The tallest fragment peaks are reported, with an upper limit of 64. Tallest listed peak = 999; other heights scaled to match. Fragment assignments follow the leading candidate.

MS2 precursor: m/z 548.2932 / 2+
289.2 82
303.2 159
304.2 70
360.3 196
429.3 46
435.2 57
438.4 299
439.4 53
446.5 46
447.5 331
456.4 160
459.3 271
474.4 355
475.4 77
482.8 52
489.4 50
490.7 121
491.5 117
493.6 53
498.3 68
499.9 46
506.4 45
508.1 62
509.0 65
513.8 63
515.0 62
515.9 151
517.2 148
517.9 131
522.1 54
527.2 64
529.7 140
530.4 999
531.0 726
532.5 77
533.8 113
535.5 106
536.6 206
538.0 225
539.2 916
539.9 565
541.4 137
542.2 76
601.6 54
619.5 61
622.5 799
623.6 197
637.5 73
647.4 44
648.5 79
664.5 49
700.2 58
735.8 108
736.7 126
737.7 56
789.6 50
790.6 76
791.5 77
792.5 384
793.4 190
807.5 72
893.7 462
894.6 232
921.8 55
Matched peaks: {"precursor-H2O(2+)": 539.2, "y5": 622.5, "y8": 893.7, "y7": 792.5, "b5": 474.4, "y8(2+)": 447.5, "y4": 459.3, "y8 iso1": 894.6, "y5 iso1": 623.6, "y3": 360.3, "y7 iso1": 793.4, "b5-H2O": 456.4, "b7": 736.7, "y2": 289.2, "b5 iso1": 475.4, "b6": 637.5, "b8": 807.5, "b6-H2O": 619.5, "b7 iso1": 737.7, "b9": 921.8, "b8-H2O": 789.6}
Best match: TTTGIYVANR - 99%
Modified residues: none | Elemental formula: C47H78N14O16 | Mass error: -0.2 ppm | Explained intensity: 46% | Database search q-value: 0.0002

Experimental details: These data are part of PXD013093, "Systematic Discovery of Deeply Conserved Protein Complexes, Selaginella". The sample originates from Selaginella moellendorffii. The peptides result from digestion with trypsin. Data were collected on Orbitrap Fusion Lumos. The fragment scans are low resolution (about ±0.5 m/z).